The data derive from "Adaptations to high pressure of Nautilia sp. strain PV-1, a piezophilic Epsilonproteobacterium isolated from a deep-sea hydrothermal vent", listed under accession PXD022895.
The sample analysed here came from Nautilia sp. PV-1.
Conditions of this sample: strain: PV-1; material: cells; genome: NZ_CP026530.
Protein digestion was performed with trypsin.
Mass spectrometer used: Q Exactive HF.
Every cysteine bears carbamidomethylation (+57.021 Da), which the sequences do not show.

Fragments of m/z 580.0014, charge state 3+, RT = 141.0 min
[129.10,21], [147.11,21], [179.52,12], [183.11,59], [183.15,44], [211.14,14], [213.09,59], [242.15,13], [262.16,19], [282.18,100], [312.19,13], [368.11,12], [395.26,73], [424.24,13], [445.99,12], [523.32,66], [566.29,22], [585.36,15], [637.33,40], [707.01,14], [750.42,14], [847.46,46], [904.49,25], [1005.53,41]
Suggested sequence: [Delta:H(2)C(2)]-VGVLQPLTGPIASFGQK
Estimated probability: 90%
Modified residues: an acetaldehyde adduct on the N-terminus | Precursor error: -0.1 ppm | Share of listed intensity explained: 81% | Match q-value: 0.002
Assignments:
147.11  y1
566.29  y5
637.33  y6
750.42  y7
847.46  y8
424.24  y8^2+
904.49  y9
1005.53  y10
183.11  b2
282.18  b3
395.26  b4
523.32  b5
129.10  y1-H2O
183.15  int. PL-CO
211.14  int. PL
242.15  int. LQ
312.19  int. PLT